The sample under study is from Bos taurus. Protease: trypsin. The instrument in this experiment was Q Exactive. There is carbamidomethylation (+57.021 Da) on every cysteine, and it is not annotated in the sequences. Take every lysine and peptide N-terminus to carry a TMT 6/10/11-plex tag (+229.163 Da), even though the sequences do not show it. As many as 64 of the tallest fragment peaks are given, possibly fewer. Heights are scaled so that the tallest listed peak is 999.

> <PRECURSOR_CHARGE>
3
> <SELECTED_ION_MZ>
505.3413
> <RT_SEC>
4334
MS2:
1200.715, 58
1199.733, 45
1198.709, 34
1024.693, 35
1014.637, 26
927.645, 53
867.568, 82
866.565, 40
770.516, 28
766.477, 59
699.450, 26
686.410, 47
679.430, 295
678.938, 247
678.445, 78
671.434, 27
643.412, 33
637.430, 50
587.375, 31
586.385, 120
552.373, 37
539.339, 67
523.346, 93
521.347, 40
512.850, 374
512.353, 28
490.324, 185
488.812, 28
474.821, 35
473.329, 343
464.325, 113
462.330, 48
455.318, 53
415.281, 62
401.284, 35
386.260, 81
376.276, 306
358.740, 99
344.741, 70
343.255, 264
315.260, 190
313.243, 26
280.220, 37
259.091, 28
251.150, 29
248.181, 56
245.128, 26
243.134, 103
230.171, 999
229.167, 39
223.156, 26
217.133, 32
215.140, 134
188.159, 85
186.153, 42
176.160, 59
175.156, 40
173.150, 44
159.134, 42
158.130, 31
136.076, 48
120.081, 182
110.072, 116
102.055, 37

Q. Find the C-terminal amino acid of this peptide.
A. Lysine, K.

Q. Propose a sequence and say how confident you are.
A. ILNKNPK
Assignment confidence: 90%
Runners-up: none in contention

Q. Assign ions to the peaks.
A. intact tag = 230.171; a(1) = 315.260; b(1) = 343.255; y(1) = 376.276; b(4)-H2O^2+ = 455.318; b(4)^2+ = 464.325; y(2) = 473.329; b(5)^2+ = 521.347; b(3)-H2O = 552.373; y(6)^2+ = 586.385; y(3) = 587.375; b(4) = 927.645

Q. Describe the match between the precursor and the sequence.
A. We calculate m/z 505.3393, so the error is +4.0 ppm.

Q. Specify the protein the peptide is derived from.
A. Alkaline phosphatase, tissue-nonspecific isozyme (ALPL, P09487), residues 319 to 325.

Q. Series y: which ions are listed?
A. y1, y2, y3 and y6.

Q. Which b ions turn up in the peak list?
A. b1, b4 and b5.